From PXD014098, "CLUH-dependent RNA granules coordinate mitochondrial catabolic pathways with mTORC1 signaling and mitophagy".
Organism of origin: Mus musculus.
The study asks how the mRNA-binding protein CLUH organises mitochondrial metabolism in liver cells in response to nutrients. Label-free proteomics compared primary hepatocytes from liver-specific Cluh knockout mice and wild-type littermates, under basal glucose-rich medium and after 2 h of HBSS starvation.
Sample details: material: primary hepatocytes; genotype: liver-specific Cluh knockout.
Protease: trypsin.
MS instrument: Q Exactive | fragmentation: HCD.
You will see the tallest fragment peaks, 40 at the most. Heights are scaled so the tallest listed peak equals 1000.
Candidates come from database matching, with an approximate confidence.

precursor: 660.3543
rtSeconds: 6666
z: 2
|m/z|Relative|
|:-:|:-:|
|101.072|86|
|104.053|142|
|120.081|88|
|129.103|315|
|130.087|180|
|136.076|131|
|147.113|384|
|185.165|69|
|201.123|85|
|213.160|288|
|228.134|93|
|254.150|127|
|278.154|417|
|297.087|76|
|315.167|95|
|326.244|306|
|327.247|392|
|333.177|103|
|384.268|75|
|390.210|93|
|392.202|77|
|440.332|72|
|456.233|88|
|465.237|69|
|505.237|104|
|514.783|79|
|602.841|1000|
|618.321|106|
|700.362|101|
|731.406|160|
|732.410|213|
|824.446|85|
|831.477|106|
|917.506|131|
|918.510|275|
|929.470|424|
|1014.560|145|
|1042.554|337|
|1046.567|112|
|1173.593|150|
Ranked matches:
  DIRESVTQIMK, confident
PTMs: none
Formula: C55H98N16O19S
Share of listed intensity explained: 54%
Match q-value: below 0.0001
Protein: Sphingosine-1-phosphate lyase 1 (Sgpl1, Q8R0X7)
Location: 503-513
Measured neutral mass: 1318.694 Da
Fragment annotation: y10(2+) = 602.841 | b8 = 929.470 | y2 = 278.154 | y1 = 147.113 | b9 = 1042.554 | y1-H2O = 129.103 | y1-NH3 = 130.087 | b10 = 1173.593 | a9 = 1014.560 | imm(M) = 104.053 | b6 = 700.362 | b8-H2O(2+) = 456.233 | imm(Q) = 101.072 | a2 = 201.123 | b7-H2O(2+) = 392.202 | b8(2+) = 465.237